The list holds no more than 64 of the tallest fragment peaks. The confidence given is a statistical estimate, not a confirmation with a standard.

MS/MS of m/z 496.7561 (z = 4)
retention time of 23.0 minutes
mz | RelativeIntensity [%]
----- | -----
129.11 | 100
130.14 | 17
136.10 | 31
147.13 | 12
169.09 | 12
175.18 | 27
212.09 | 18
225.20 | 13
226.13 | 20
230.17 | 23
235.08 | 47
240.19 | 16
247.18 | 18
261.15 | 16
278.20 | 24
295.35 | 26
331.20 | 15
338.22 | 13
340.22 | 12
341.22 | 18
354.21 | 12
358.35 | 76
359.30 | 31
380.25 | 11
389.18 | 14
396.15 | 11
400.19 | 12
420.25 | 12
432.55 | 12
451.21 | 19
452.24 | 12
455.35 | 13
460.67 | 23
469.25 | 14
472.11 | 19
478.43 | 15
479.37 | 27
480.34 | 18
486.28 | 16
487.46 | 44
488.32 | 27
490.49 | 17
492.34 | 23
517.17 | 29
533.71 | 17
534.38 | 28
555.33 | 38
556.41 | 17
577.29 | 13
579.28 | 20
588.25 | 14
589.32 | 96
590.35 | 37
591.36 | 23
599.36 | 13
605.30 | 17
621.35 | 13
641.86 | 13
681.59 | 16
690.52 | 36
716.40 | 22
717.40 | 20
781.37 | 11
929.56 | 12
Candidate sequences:
- KQYNAPTDHGLC(+57.02)IKPNK (very high, 99%)
Elemental formula: C86H138N26O26S; Error: -2.2 ppm; Share of listed intensity explained: 29%
Fragment matches: y1-H2O+ or b2++ 129.11, Y immonium 136.10, y1+ 147.13, y2+ 261.15, y3-H2O+ 340.22, y3-NH3+ 341.22, y3+ 358.35, b3+ 420.25, y4-NH3+ 469.25, y4+ 486.28, y9++ 533.71, b5-NH3+ 588.25, y5+ 599.36, b5+ 605.30, y11++ 641.86, y12++ 690.52, y8+ 929.56

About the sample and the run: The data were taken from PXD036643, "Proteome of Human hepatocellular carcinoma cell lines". Material from Homo sapiens was analysed. The sample: run type: fraction series; strain: HCCLM3; material: cultured cells; health: hepatocellular carcinoma; medium: DMEM with 10% fetal bovine serum; extract: whole-cell lysate tryptic peptides, high-pH reversed-phase fractionated; fraction: 4. Digestion protease: trypsin. Recorded with HCD fragmentation (instrument: Q Exactive HF). Fragment masses are of low resolution, good to about 0.5 m/z.